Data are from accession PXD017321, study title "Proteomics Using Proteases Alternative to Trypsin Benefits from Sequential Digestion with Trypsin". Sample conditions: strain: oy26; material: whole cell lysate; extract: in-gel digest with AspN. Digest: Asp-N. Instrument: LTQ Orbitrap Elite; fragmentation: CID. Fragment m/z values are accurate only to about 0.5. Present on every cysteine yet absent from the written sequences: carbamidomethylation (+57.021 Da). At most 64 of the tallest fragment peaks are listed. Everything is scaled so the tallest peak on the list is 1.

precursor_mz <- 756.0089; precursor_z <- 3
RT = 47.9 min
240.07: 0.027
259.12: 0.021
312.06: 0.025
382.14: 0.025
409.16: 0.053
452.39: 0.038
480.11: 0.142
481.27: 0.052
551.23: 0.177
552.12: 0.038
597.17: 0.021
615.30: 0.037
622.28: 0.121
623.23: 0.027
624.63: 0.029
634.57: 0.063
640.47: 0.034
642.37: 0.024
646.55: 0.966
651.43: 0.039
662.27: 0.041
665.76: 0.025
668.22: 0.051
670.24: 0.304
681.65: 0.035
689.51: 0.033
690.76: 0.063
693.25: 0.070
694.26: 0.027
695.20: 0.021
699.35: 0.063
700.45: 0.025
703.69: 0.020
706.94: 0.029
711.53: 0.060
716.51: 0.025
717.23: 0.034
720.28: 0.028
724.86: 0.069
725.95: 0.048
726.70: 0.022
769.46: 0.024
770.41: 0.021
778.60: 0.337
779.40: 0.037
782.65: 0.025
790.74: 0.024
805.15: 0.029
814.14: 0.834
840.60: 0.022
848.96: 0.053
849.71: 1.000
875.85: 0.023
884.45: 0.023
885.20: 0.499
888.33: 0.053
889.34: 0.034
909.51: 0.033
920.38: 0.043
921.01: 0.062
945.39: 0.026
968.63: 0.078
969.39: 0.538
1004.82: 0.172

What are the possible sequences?
EEAPAAAAASENEHPEPKESTT
Confidence in the match: 0.99
Lower-ranked matches: none close

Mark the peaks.
b2	259.12
b5-H2O	480.11
b5-H2O+i	481.27
b6-H2O	551.23
b6-H2O+i	552.12
b7-H2O	622.28
b7-H2O+i	623.23
y19³⁺	646.55
y6	662.27
y20³⁺	670.24
y12²⁺	699.35
y14²⁺	778.60
y15²⁺	814.14
y16²⁺	849.71
y17²⁺	885.20
y8	888.33
y8+i	889.34
y19²⁺	969.39
y20²⁺	1004.82

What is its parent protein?
Checkpoint signal transducer rad25 (rad25, P42657), residues 244 to 265.